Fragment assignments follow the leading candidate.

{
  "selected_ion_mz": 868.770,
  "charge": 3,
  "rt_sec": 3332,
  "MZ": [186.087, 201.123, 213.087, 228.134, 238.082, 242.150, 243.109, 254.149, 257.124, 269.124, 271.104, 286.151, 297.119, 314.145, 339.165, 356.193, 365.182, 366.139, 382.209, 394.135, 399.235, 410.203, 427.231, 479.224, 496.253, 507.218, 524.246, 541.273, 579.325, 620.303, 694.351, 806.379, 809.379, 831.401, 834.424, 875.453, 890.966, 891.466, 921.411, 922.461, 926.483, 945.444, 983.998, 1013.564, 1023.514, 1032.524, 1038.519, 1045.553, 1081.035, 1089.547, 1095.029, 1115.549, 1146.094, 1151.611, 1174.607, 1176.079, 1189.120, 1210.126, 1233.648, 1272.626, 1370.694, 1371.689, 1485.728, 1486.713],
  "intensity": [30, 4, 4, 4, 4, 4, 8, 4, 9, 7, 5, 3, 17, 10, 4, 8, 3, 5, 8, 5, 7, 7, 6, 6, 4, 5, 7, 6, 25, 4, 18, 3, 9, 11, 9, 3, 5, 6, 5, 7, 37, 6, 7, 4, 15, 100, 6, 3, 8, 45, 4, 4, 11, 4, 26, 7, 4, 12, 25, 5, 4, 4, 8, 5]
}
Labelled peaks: b2 186.087 | internal PD 213.087 | internal LN 228.134 | internal AGL 242.150 | internal NAG 243.109 | b3 257.124 | y3-NH3 286.151 | b4-NH3 297.119 | b4 314.145 | y6-NH3 2+ 339.165 | internal NAGL 356.193 | internal GLNP 382.209 | y4-NH3 399.235 | b5-NH3 410.203 | b5 427.231 | b6-NH3 524.246 | b6 541.273 | y5 579.325 | y6 694.351 | b9-H2O 806.379 | y7 809.379 | y14 2+ 834.424 | y15 2+ 890.966 | y15 2+ isotope 891.466 | y8 922.461 | y16 2+ 926.483 | y17 2+ 983.998 | y9 1023.514 | y18 2+ 1032.524 | y19-NH3 2+ 1081.035 | y19 2+ 1089.547 | b20 2+ 1095.029 | y20 2+ 1146.094 | y21 2+ 1174.607 | y22 2+ 1210.126 | y11 1233.648
First choice: ANAGLNPDAIYRDPLTLDDYLGAR (0.99)
Chemical formula: C114H178N32O38
Calculated monoisotopic mass: 2603.2980 Da
Intensity explained: 79%
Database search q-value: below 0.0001
Source protein: Diterpenoid dioxygenase (ditF, Q0RK23)
Protein positions: 186-209
Observed mass: 2603.288 Da
Order not shown by the fragments: A1-N2, Y11-D13, P14-L15, L21-R24

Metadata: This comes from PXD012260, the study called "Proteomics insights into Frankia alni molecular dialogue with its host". Species: Frankia alni ACN14a. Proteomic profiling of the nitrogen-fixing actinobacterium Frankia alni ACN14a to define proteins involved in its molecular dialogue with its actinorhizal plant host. Proteolytic enzyme: trypsin. The data come from Q Exactive.